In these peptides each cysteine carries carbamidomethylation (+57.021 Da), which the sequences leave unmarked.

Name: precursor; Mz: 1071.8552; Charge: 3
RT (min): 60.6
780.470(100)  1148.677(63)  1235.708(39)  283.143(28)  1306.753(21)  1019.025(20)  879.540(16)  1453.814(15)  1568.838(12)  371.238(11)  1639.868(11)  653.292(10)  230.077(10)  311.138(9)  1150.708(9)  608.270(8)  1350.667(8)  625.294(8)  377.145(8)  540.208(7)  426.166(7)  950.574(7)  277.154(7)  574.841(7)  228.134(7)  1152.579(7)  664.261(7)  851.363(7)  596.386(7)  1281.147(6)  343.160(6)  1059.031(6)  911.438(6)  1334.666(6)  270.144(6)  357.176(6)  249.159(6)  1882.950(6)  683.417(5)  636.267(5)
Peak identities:
- y3 +PVR, 371.238
- y5 +PK, 596.386
- y6 +S, 683.417
- y7 +P, 780.470
- y8 +V, 879.540
- y9 +A, 950.574
- y11 +PT, 1148.677
- y11++, 574.841
- y12 +S, 1235.708
- y13 +A, 1306.753
- y14 +F, 1453.814
- y15 +D, 1568.838
- y16 +A, 1639.868
- y18 +NE, 1882.950
- y20++ +AY, 1059.031
- b2 +YF, 311.138
- b3 +D, 426.166
- b4 +N, 540.208
- b5 +L, 653.292
- b5-NH3, 636.267
- a2, 283.143
- a5, 625.294
- internal-NL, 228.134
- internal-DN, 230.077
- internal-PTA, 270.144
- internal-DNL, 343.160
- internal-NLE, 357.176
- internal-FDN, 377.145
Putative peptide: YFDNLEQSVAYNEADFASPTAVPSPKPVR selected as M+1
Probability: 0.65
Other contenders: YFDNLEQSVAYN(+0.98)EADFASPTAVPSPKPVR [0.05]; YFDNLEQ(+0.98)SVAYNEADFASPTAVPSPKPVR [0.05]

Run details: The sample is from Phaeodactylum tricornutum. Experimental condition: material: cells. Protein digestion was performed with trypsin. These spectra were measured on Q Exactive Plus.